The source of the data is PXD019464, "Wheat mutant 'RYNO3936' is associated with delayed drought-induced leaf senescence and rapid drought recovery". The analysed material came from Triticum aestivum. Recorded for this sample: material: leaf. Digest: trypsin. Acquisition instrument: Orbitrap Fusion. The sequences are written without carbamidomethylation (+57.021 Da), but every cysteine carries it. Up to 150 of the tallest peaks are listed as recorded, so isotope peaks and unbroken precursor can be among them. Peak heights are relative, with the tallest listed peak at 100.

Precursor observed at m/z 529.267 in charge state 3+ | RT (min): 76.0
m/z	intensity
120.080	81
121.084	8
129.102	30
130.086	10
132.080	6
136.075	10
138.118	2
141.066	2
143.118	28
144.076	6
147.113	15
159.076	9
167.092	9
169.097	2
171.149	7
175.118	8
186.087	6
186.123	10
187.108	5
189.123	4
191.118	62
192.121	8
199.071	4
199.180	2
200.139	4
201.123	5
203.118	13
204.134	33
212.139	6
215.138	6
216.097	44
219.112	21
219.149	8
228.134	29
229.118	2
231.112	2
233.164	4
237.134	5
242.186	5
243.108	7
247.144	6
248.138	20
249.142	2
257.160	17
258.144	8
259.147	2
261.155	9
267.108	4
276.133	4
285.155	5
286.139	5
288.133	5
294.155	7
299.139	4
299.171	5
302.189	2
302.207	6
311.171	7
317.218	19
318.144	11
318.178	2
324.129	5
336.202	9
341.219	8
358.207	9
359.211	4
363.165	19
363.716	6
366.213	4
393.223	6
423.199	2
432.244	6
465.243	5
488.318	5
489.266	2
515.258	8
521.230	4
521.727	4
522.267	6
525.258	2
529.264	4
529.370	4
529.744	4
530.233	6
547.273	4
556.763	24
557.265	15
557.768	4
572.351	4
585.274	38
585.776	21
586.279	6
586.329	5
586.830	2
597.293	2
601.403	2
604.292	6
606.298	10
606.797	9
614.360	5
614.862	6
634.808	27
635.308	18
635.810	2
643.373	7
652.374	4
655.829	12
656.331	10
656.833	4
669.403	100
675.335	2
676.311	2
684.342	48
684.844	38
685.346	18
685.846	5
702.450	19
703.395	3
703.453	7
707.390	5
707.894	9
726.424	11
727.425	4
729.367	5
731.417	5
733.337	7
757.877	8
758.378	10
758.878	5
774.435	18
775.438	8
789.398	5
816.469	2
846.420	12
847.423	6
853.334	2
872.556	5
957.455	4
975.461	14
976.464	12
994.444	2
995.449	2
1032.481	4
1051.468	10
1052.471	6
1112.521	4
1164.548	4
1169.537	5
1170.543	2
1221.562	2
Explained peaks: 120.080 F immonium | 121.084 F immonium isotope | 191.118 a2 | 192.121 a2 isotope | 219.112 b2 | 261.155 y3 | 286.139 internal DLG | 318.178 b3 | 336.202 internal VVH | 465.243 internal VVHE | 529.264 precursor+++ | 585.274 y11++ | 585.776 y11++ isotope | 586.279 y11++ 2nd isotope | 634.808 b11++ | 635.308 b11++ isotope | 635.810 b11++ 2nd isotope | 675.335 y13-H2O++ | 684.342 y13++ | 684.844 y13++ isotope | 685.346 y13++ 2nd isotope | 685.846 y13++ 3rd isotope | 757.877 y14++ | 758.378 y14++ isotope | 758.878 y14++ 2nd isotope | 1032.481 y10 | 1169.537 y11 | 1170.543 y11 isotope
Potential peptides:
1. AFVVHELEDDLGKGG, uncertain
Observed mass: 1584.779 Da